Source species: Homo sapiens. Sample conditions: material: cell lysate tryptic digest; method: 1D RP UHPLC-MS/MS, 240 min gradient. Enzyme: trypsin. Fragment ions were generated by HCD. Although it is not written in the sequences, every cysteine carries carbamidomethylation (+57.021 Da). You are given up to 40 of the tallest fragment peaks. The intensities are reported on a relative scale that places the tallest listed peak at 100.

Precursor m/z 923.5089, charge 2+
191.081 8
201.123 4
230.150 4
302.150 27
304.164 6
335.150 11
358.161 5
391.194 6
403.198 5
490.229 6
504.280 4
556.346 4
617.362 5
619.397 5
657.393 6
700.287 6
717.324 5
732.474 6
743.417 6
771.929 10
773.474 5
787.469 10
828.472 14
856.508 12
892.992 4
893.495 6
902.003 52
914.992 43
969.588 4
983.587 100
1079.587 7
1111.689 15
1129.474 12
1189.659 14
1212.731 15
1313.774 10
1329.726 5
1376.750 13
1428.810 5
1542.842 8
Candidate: [Carbamyl]-FLNDTTKPVGLLLSER
Probability correct: 0.99
PTMs: carbamylation on the N-terminus; Elemental formula: C82H136N22O26; Explained intensity: 57%; Bonds covered: 12 of 15; Source protein: BRCA2 and CDKN1A-interacting protein (BCCIP, Q9P287); Protein positions: 168-183; Observed mass: 1845.003 Da
Interpreted peaks: y9 (983.587), prec-17^2+ (914.992), y10 (1111.689), y11 (1212.731), y15^2+ (828.472), b14^2+ (771.929), y7 (787.469), y12 (1313.774), b14 (1542.842), b1 (191.081), b2 (304.164), y12^2+ (657.393), y3 (391.194), y13 (1428.810), b6-18 (717.324), y5 (617.362), int(TK) (230.150), y4 (504.280), int(LS) (201.123), y10^2+ (556.346)